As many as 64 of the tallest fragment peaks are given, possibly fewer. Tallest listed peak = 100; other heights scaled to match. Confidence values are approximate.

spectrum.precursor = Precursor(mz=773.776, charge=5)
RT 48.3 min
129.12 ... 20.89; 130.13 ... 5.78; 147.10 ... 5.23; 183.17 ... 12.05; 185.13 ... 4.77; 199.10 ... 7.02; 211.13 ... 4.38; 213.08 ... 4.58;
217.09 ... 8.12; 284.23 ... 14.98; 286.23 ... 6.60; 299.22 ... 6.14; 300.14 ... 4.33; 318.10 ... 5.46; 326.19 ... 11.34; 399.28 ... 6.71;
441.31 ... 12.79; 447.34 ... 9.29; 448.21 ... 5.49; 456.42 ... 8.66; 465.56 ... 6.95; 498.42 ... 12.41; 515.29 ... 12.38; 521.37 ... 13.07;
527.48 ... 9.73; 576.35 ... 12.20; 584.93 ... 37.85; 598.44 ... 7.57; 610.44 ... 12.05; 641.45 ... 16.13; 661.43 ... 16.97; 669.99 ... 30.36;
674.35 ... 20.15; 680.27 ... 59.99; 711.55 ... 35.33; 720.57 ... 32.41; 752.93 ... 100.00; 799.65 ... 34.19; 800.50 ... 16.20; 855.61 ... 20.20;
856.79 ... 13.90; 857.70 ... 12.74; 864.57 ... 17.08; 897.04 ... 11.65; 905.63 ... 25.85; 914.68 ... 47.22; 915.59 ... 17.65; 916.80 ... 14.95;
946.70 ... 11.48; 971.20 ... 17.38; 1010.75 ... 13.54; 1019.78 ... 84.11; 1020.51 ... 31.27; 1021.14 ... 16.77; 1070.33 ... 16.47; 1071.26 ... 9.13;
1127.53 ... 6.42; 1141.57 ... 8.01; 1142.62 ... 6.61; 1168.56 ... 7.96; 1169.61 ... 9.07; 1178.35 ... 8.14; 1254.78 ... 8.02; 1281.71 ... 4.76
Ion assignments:
1019.78	y(18)^2 or b(20)^2
680.27	y(18)^3 or b(20)^3
914.68	b(18)^2
584.93	b(11)^2
720.57	b(14)^2
669.99	b(13)^2
129.12	y(1)-H2O
971.20	y(17)^2
661.43	y(5)
1070.33	y(19)^2
641.45	b(12)^2
284.23	y(2)
1010.75	b(20)-H2O^2 or y(18)-H2O^2
515.29	b(5)
183.17	b(2)-NH3
527.48	b(10)^2
447.34	y(3)
456.42	y(7)^2
1178.35	y(21)^2
1254.78	y(10)
1141.57	y(9)
1168.56	b(11)
598.44	b(6)-H2O
1142.62	y(9)+i
299.22	b(3)
147.10	y(1)
1281.71	b(12)
Top candidate: KAVTDTHENGDLGTASETPLDDGASKLDDLHTLYHK
How sure: near certain, 99%
Modified residues: none | Matched intensity: 48% | Backbone bonds with an ion: 18 of 35 | Measured neutral mass: 3863.844 Da

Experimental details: Sample organism: Homo sapiens. Experimental condition: strain: HEK293T; material: cells; extract: GFP-Trap immunoprecipitate, on-bead tryptic digest. The protein sample was treated with trypsin for digestion. The measurements used Orbitrap Fusion as the mass spectrometer and HCD for fragmentation. Fragments were measured at unit resolution, so match them within 0.5 m/z.